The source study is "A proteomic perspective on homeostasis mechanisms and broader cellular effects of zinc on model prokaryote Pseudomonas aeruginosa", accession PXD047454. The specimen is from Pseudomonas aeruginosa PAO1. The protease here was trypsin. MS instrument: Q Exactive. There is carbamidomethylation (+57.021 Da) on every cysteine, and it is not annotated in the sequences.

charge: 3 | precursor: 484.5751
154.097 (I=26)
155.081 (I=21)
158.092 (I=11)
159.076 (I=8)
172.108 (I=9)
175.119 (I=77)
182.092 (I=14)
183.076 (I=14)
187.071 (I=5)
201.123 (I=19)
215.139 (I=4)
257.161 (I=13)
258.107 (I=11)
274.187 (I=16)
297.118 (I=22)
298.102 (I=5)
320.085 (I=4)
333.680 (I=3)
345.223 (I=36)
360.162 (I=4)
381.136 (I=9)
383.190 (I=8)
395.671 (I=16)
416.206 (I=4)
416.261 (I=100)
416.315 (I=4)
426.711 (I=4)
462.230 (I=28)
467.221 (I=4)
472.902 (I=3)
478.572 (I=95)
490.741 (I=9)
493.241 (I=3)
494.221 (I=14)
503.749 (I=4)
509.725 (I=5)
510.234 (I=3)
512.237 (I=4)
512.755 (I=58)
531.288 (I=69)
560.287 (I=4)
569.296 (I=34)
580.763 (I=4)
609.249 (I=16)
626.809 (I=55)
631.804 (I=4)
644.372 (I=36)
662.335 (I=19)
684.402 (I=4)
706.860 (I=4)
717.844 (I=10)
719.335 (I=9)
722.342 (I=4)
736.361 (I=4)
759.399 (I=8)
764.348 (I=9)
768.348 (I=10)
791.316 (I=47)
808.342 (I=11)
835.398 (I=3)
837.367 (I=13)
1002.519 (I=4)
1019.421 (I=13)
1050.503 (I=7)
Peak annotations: 175.119 y1, 274.187 y2, 345.223 y3, 416.261 y4, 531.288 y5, 644.372 y6, 426.711 y8^2, 462.230 y9^2, 512.755 y10^2, 569.296 y11^2, 626.809 y12^2, 662.335 y13^2, 808.342 b8, 158.092 y1-17, 257.161 y2-17, 764.348 y7-17, 835.398 y8-17, 503.749 y10-18^2, 560.287 y11-18^2, 182.092 b2-18, 183.076 b2-17, 297.118 b3-18, 298.102 b3-17, 512.237 b5-17, 791.316 b8-17, 1019.421 b10-17, 172.108 a2, 478.572 precursor-18^3, 159.076 int. AD-28, 187.071 int. AD, 215.139 int. LT, 258.107 int. DAA, 381.136 int. TAAD(na)
Candidates:
  QADLTAADLDAAVR and a sodium ion in place of a proton (+21.982 Da), position not fixed by the fragments (probable)
Taxon: Pseudomonas aeruginosa